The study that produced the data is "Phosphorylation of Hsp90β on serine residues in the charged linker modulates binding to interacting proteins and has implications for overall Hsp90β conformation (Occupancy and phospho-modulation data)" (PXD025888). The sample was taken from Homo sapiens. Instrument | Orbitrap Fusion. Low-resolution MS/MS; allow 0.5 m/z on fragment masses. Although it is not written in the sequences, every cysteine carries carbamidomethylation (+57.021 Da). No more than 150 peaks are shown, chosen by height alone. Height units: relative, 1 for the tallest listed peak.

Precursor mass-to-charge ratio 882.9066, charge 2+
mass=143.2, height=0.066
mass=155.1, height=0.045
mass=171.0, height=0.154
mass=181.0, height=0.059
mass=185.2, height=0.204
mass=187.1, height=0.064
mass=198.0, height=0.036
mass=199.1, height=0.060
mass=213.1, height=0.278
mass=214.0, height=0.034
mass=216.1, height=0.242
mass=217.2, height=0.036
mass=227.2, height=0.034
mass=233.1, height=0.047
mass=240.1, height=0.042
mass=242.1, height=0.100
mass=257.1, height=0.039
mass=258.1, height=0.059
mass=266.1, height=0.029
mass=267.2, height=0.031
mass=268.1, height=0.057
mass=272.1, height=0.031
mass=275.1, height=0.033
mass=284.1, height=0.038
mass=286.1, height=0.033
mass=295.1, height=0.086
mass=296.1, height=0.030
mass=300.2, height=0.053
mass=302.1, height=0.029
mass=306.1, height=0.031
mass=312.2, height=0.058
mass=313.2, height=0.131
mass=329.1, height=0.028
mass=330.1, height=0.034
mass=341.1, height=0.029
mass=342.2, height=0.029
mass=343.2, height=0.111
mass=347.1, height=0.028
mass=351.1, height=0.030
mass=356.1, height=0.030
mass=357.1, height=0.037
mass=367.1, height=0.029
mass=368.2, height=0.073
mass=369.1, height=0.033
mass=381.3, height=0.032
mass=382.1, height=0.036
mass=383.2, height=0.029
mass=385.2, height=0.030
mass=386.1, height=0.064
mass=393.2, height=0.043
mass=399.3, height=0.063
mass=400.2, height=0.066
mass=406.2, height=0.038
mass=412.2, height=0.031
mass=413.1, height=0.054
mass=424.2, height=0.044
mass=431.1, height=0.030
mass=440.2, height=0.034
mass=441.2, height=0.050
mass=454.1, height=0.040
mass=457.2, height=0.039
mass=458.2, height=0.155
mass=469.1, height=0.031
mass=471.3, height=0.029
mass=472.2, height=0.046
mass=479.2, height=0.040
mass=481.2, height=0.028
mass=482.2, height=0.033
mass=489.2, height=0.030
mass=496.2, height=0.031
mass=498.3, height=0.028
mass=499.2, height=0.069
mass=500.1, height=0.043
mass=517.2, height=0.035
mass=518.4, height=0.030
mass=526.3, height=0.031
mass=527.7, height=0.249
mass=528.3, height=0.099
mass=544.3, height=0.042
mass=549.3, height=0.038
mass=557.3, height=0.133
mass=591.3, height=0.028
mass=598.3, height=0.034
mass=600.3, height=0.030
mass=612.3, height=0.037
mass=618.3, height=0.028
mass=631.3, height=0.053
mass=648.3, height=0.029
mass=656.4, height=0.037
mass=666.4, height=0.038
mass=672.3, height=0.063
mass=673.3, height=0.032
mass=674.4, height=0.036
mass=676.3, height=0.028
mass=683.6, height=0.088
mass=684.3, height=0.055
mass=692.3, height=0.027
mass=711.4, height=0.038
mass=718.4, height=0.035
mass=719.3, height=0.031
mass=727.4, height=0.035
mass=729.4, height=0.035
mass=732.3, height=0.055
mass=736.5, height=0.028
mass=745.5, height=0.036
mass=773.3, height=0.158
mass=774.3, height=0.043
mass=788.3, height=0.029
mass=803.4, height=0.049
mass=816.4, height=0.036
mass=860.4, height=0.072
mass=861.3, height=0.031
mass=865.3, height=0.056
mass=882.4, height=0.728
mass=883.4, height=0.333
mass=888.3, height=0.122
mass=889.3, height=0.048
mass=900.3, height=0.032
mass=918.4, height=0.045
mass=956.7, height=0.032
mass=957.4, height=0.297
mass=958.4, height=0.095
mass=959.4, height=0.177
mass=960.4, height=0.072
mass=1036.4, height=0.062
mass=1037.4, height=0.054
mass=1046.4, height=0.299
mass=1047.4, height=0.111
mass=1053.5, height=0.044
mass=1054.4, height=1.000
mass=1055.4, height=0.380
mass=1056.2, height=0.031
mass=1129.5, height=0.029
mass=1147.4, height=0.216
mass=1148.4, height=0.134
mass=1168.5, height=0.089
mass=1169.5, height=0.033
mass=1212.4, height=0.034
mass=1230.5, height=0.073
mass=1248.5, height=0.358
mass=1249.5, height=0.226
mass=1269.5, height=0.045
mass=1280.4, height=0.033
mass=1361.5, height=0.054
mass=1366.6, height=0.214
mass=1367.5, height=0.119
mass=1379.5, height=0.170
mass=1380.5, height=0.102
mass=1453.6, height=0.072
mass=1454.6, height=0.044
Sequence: GLSQMTTSADTDVDTSK(+8) (confident, 99%)
PTMs: a heavy SILAC label on K17 | Chemical formula: C63[13C]6H117N17[15N]2O32S | Theoretical neutral mass: 1763.7975 Da | From protein: Beta-adducin (ADD2, P35612) | Location: 665-681 | Measured neutral mass: 1763.799 Da
Interpreted peaks: 155.1 = y1, 171.0 = b2, 240.1 = b3-18, 242.1 = y2, 258.1 = b3, 343.2 = y3, 368.2 = b4-18, 386.1 = b4, 440.2 = y4-18, 458.2 = y4, 489.2 = a5, 499.2 = b5-18, 517.2 = b5, 557.3 = y5, 600.3 = b6-18, 618.3 = b6, 672.3 = y6, 673.3 = y6 iso1, 773.3 = y7, 774.3 = y7 iso1, 788.3 = b8-18, 860.4 = b9-17, 861.3 = b9-17 iso1, 888.3 = y8, 889.3 = y8 iso1, 959.4 = y9, 960.4 = y9 iso1, 1046.4 = y10, 1047.4 = y10 iso1, 1129.5 = y11-18, 1147.4 = y11, 1148.4 = y11 iso1, 1230.5 = y12-18, 1248.5 = y12, 1249.5 = y12 iso1, 1379.5 = y13, 1380.5 = y13 iso1